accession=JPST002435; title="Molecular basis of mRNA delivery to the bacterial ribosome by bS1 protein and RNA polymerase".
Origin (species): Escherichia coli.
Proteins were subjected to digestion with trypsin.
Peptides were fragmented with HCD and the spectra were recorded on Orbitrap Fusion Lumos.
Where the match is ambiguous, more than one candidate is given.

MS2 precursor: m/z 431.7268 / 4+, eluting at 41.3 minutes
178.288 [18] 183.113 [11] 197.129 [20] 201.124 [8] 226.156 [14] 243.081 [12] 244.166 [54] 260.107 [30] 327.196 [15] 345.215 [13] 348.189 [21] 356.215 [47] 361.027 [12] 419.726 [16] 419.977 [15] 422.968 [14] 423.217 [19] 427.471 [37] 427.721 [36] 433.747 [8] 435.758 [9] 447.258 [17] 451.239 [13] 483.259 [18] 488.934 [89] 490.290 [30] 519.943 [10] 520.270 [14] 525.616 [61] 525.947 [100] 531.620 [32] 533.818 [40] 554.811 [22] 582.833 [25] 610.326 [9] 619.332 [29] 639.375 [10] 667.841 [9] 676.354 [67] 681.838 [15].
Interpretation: MQLNEELRHEVTPK 0.99
PTMs: none; Chemical formula: C73H122N22O24S; Monoisotopic mass: 1722.8723 Da; Error: +3.4 ppm; Share of listed intensity explained: 52%; Bonds covered: 9 of 13; Protein match: ATP-dependent protease ATPase subunit HslU (hslU, P0A6H6); Protein positions: 38-51
Annotation:
- 244.17: y2
- 345.22: y3
- 433.75: y7 2+
- 490.29: y8 2+
- 327.20: y8 3+
- 554.81: y9 2+
- 619.33: y10 2+
- 676.35: y11 2+
- 451.24: y11 3+
- 488.93: y12 3+
- 531.62: y13 3+
- 260.11: b2
- 226.16: y2-H2O
- 610.33: y10-H2O 2+
- 667.84: y11-NH3 2+
- 243.08: b2-NH3
- 427.47: p-NH3 4+
- 183.11: internal VT-H2O
- 201.12: internal VT
- 427.72: p-NH3 4+ isotope